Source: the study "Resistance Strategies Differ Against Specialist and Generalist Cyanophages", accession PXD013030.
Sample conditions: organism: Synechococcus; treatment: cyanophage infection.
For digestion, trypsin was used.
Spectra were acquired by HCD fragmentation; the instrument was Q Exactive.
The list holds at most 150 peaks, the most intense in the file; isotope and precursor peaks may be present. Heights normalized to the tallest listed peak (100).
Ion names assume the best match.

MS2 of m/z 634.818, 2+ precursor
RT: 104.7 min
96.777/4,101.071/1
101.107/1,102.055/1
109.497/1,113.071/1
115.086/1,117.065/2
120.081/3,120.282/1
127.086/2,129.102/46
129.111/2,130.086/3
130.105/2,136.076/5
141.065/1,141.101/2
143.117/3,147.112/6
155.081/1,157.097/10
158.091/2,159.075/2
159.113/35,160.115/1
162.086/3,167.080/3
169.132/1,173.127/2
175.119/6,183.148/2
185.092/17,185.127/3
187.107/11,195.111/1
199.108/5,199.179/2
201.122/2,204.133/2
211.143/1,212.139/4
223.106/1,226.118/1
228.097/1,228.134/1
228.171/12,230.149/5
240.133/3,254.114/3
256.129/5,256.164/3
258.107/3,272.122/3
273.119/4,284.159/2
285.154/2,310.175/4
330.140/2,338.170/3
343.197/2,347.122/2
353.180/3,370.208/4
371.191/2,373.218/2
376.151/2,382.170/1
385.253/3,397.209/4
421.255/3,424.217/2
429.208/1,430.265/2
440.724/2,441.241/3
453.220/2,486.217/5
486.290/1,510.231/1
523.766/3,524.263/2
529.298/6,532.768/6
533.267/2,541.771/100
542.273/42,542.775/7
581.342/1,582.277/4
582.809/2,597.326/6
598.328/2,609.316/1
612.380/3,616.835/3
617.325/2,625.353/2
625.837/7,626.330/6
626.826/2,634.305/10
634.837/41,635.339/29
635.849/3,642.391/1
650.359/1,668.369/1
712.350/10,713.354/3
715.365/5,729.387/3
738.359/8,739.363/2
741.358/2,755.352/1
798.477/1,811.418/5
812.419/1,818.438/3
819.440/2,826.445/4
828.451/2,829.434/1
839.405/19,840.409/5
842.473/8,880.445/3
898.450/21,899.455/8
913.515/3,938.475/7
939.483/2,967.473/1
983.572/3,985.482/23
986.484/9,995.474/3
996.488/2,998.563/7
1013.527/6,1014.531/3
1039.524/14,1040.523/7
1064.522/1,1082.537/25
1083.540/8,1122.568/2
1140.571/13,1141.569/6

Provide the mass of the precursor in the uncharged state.
By the relation M = (m/z − 1.00728) × 2, M is 1267.621 Da.

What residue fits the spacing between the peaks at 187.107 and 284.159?
Spacing 97.052 -> proline (P), residue mass 97.053.

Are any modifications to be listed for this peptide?
No modifications to list.

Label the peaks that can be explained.
147.112 y(1) +K, 310.175 y(2) +Y, 397.209 y(3) +S, 597.326 y(5) +SI, 712.350 y(6) +D, 811.418 y(7) +V, 898.450 y(8) +S, 985.482 y(9) +S, 1082.537 y(10) +P, 541.771 y(10) 2+, 187.107 b(2) +SV, 284.159 b(3) +P, 371.191 b(4) +S, 129.102 y(1)-H2O, 130.086 y(1)-NH3, 880.445 y(8)-H2O, 440.724 y(8)-H2O 2+, 967.473 y(9)-H2O, 1064.522 y(10)-H2O, 532.768 y(10)-H2O 2+, 353.180 b(4)-H2O, 159.113 a(2), 256.164 a(3), 343.197 a(4), 157.097 internal PS-CO, 167.080 internal PS-H2O, 173.127 internal SI-CO, 185.092 internal PS, 201.122 internal SI, 254.114 internal PSS-H2O, 272.122 internal PSS, 486.217 internal PSSVD, 101.107 immonium K, 136.076 immonium Y, 130.105 y(1)-H2O isotope, 160.115 a(2) isotope, 533.267 y(10)-H2O 2+ isotope, 542.273 y(10) 2+ isotope, 542.775 y(10) 2+ 2nd isotope, 598.328 y(5) isotope, 713.354 y(6) isotope, 812.419 y(7) isotope, 899.455 y(8) isotope, 986.484 y(9) isotope, 1083.540 y(10) isotope

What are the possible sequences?
SVPSSVDSISYK (strong)
Probably mixed in: KTTVTGVEMFR, charge 2, m/z 634.84; its peaks: 175.119 y(1), 230.149 b(2), 430.265 b(4), 738.359 y(6), 839.405 y(7), 938.475 y(8), 1039.524 y(9), 1140.571 y(10)